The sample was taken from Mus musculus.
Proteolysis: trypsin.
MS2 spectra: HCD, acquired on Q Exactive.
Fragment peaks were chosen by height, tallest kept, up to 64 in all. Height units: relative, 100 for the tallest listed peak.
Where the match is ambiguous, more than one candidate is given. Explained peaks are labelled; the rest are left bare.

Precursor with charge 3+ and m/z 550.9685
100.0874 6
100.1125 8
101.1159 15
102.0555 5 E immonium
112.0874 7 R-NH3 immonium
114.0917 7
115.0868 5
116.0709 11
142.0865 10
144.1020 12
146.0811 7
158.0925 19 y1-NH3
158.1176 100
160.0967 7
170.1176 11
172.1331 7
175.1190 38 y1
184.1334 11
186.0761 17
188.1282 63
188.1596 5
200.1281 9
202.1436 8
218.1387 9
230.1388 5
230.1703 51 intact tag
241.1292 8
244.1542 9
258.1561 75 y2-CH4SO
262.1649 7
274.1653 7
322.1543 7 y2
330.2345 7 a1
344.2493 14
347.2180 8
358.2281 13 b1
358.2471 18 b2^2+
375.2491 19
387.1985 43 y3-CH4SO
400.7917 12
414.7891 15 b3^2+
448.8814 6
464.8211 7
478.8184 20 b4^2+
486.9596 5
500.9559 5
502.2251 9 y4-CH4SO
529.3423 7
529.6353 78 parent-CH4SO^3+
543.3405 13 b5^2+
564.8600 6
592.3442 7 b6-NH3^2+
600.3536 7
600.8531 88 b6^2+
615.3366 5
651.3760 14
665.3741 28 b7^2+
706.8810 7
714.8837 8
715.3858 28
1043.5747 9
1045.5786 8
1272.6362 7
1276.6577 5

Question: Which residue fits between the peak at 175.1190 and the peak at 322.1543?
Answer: Measured gap 147.0353 versus residue mass 147.0354: a match to methionine (M) with oxidation.

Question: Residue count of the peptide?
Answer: 9 amino acid residues.

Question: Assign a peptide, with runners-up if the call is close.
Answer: (tmt)-QK(tmt)LQEDEM(ox)R (confidence 0.99)

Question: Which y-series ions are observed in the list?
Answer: y1 and y2.

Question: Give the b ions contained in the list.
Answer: b1, b2, b3, b4, b5, b6 and b7.

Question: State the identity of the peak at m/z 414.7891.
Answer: The annotation at m/z 414.7891 is b3^2+, which stands for the first 3 residues (QKL), charge 2+.

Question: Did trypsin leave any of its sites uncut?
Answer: 1 in total, after K2.